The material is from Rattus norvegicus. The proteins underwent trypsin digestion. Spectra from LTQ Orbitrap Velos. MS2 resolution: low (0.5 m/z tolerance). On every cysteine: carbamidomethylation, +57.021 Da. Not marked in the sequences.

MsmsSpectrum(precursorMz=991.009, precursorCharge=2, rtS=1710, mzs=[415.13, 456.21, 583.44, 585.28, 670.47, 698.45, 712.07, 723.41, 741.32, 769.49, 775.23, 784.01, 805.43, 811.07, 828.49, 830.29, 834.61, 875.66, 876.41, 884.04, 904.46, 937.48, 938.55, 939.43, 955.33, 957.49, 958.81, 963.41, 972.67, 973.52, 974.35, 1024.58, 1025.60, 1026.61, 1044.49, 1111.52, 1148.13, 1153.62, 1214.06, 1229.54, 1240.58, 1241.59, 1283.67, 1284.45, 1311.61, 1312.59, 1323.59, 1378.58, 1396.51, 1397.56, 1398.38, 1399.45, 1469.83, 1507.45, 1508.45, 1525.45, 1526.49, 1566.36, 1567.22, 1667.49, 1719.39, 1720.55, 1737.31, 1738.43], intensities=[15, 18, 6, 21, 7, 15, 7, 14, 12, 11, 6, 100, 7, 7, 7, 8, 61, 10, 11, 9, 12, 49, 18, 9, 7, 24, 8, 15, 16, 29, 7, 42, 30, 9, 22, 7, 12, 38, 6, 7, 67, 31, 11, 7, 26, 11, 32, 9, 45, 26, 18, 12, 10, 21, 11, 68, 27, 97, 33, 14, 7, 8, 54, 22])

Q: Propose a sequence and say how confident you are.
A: TLVTPASASESPAALEPDPK - almost certain, 99%

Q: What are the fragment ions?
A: b(4) at 415.13 | y(4) at 456.21 | b(6) at 583.44 | y(5) at 585.28 | b(7) at 670.47 | y(6) at 698.45 | b(8)-H2O at 723.41 | b(8) at 741.32 | y(7) at 769.49 | y(16)++ at 784.01 | b(9) at 828.49 | y(17)++ at 834.61 | y(18)++ at 884.04 | y(9) at 937.48 | y(9) iso1 at 938.55 | b(10) at 957.49 | y(10) at 1024.58 | y(10) iso1 at 1025.60 | b(11) at 1044.49 | y(11) at 1153.62 | y(12) at 1240.58 | y(12) iso1 at 1241.59 | b(14) at 1283.67 | y(13) at 1311.61 | y(13) iso1 at 1312.59 | y(15) at 1469.83

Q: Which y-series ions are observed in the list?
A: y4, y5, y6, y7, y9, y10, y11, y12, y13, y15, y16, y17 and y18.

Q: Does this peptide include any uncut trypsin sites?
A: There are none.